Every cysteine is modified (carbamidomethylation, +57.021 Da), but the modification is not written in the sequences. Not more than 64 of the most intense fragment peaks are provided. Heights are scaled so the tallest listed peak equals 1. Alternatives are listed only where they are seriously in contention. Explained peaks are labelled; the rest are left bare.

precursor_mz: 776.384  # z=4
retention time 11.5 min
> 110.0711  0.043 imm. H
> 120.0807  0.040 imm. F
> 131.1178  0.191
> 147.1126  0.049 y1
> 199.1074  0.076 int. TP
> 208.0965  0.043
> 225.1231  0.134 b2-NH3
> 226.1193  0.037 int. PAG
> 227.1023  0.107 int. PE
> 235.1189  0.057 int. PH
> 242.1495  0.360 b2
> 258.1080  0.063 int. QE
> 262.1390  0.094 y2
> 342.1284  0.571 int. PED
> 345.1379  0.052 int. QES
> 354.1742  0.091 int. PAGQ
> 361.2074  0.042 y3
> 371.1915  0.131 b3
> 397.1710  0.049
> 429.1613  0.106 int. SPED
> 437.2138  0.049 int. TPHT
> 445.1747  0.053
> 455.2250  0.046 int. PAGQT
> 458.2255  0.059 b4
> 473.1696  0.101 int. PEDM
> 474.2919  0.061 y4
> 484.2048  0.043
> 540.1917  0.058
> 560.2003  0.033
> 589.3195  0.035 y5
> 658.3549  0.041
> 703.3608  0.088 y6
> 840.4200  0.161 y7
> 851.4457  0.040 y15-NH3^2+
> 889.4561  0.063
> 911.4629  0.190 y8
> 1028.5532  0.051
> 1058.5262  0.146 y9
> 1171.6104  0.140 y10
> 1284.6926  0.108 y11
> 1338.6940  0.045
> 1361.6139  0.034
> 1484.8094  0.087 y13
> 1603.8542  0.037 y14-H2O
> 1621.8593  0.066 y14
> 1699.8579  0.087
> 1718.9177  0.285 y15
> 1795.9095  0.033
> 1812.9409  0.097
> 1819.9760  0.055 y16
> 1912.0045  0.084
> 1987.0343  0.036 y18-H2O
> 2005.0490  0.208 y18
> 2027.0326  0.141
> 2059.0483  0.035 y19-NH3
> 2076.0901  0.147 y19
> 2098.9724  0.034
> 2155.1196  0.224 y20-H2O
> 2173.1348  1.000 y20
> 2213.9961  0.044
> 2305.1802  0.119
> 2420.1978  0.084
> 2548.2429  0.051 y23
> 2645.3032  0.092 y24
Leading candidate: LQESPEDMPAGQTPHTVILFAHNDLVDK
Posterior probability: 0.99
PTMs: none | Formula: C136H212N36O45S | Monoisotopic mass: 3101.5128 Da | Backbone bonds with an ion: 22 of 27 | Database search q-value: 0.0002 | Observed mass: 3101.507 Da

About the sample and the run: The proteins underwent trypsin digestion. Instrument: Orbitrap Fusion Lumos.